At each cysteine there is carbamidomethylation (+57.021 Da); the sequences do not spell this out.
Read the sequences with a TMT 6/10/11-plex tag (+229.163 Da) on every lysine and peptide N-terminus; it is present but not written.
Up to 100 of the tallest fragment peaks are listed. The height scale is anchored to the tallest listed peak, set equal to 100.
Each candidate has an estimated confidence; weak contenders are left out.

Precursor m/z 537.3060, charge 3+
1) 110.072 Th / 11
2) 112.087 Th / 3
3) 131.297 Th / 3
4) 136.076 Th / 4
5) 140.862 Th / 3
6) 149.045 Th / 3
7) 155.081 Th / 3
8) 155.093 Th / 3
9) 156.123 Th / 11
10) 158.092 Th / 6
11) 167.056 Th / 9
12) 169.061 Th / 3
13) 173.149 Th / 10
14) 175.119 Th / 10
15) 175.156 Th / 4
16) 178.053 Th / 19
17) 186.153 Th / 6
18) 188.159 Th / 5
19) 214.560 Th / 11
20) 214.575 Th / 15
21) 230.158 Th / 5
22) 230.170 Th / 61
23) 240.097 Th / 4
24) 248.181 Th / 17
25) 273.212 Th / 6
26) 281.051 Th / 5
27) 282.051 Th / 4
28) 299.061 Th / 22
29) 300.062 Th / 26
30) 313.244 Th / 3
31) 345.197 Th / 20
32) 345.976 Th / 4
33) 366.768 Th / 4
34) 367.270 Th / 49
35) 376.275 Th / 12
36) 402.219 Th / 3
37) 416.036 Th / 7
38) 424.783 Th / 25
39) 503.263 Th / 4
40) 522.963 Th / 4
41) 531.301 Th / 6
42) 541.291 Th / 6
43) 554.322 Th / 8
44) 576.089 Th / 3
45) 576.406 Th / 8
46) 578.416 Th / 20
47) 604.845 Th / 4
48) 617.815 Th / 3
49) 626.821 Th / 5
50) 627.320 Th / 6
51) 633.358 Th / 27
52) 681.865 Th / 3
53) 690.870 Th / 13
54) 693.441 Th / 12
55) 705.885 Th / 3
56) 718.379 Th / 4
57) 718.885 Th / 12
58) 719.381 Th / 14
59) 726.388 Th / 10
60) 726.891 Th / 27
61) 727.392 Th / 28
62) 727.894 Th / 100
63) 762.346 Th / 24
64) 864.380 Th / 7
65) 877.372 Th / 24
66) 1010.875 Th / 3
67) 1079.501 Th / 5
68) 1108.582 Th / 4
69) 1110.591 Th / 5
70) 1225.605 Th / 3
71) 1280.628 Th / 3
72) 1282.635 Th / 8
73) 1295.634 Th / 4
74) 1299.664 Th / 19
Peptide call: DGTGSDDKK
ID confidence: almost certain, 99%
Modifications: only the fixed ones
Precursor mass error: +2.1 ppm
From protein: Microtubule-associated protein tau (MAPT, P10636)
Position in protein: 384-392
Organism: Homo sapiens
Neutral mass: 1608.896 Da
Residues the ladder does not order: G4-D6
Peaks accounted for: {"230.170": "tag ion", "367.270": "y_2 2+", "633.358": "y_8 2+", "424.783": "y_3 2+", "877.372": "b_7", "762.346": "b_6", "345.197": "b_1", "376.275": "y_1", "554.322": "y_6 2+", "531.301": "precursor-H2O 3+", "503.263": "b_3", "604.845": "y_7 2+", "402.219": "b_2", "617.815": "b_8 2+"}

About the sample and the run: The peptides result from digestion with trypsin.